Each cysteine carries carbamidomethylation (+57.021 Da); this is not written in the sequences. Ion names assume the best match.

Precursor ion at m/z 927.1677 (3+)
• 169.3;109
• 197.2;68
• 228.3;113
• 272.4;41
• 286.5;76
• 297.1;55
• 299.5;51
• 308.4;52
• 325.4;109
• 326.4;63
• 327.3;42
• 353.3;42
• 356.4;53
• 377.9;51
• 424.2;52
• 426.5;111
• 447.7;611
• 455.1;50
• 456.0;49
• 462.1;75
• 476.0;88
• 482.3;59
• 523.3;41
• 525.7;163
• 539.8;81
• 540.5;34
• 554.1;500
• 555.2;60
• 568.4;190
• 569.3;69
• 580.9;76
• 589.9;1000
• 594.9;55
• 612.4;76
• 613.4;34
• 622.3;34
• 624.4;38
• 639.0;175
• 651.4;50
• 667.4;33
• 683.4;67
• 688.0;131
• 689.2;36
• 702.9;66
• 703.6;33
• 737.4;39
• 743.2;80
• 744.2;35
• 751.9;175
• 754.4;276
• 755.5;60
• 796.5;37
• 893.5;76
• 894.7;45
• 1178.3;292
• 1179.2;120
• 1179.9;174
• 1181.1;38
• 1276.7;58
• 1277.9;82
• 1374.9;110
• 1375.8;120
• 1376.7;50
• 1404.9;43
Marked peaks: 447.7 = y8 2+, 554.1 = b13 2+, 754.4 = b9, 568.4 = y5, 639.0 = b15 2+, 751.9 = y14 2+ or b17 2+, 525.7 = b12 2+, 688.0 = y13 2+, 426.5 = b10 2+, 1374.9 = y13, 325.4 = y3-H2O, 476.0 = b11 2+, 1277.9 = y12, 612.4 = b7, 893.5 = y8, 569.3 = y5 13C, 683.4 = b8, 702.9 = b16 2+, 755.5 = b9 13C, 1276.7 = b15, 377.9 = b9 2+, 1404.9 = b16, 272.4 = y2, 523.3 = b6-H2O, 737.4 = b9-NH3, 796.5 = y7, 613.4 = b7 13C
Peptide call: KAVQGGAAAPVVGAVQPVPGMPPMPQAPR selected as M+1
How sure: 90%
Other contenders: none
Modified residues: none
Formula: C123H204N36O33S2
Protein: U1 small nuclear ribonucleoprotein A (Snrpa, Q62189)
Taxon: Mus musculus
Order not fixed by the main ion series: K1-A7, A14-V15, V18-M21, P23-M24, P25-A27, P28-R29

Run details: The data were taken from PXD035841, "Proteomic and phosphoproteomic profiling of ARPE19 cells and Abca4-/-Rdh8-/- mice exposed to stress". Species listed for the study: Homo sapiens and Mus musculus. Recorded for this sample: genotype: Abca4-/-Rdh8-/- double knockout; material: retina. Peptides were produced with trypsin as the protease. Spectra were acquired by HCD fragmentation; the instrument was Orbitrap Fusion Lumos. The fragment scans are low resolution (about ±0.5 m/z).